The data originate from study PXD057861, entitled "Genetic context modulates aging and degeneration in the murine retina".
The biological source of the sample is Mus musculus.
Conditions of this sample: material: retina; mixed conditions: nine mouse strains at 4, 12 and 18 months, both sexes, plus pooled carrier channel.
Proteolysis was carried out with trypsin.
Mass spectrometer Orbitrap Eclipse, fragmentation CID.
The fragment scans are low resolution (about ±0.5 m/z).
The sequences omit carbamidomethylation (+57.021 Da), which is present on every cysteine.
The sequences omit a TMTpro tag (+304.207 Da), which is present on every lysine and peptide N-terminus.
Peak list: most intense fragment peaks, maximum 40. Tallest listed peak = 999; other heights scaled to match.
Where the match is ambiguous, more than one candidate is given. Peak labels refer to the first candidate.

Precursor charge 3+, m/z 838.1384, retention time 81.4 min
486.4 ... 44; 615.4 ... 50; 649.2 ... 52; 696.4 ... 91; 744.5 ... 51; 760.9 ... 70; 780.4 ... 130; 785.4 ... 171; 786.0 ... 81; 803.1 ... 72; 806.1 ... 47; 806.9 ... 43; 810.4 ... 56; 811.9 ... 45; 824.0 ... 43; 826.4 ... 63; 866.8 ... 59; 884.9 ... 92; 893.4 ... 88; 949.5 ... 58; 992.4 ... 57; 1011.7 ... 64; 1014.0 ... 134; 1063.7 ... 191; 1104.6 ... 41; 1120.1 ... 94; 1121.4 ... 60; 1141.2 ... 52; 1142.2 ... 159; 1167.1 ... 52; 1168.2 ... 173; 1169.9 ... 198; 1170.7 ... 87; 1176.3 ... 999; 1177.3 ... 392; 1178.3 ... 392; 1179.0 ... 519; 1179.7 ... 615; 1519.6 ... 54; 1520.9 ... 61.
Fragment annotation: 486.4 is y4, 615.4 is y5 +E, 744.5 is y6 +E, 1176.3 is y7 +K, 696.4 is y9++ +NT, 1520.9 is y10 +E, 760.9 is y10++, 810.4 is y11++ +V, 1011.7 is y15++, 649.2 is b4, 780.4 is b5 +M, 893.4 is b6 +L, 992.4 is b7 +V, 1121.4 is b8 +E, 884.9 is b11++ +NTK, 949.5 is b12++ +E, 1014.0 is b13++ +E, 1063.7 is b14++ +V, 1120.1 is b15++ +I, 1169.9 is b16++ +V, 1177.3 is y7 isotope
Proposed sequence: GESAMLVENTKEEVIVR (prob. 99%)
Modified residues: only the fixed ones | Molecular formula: C96[13C]14H188N24[15N]4O35S | Monoisotopic mass: 2511.3864 Da | Precursor mass error: +2.8 ppm | Matched intensity: 52% | Cleavages seen: 13 of 16 | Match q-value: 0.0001 | Source protein: Reticulon-4 (Rtn4, Q99P72) | Neutral mass: 2511.393 Da | Residues the ladder does not order: G1-E2, S3-A4, N9-T10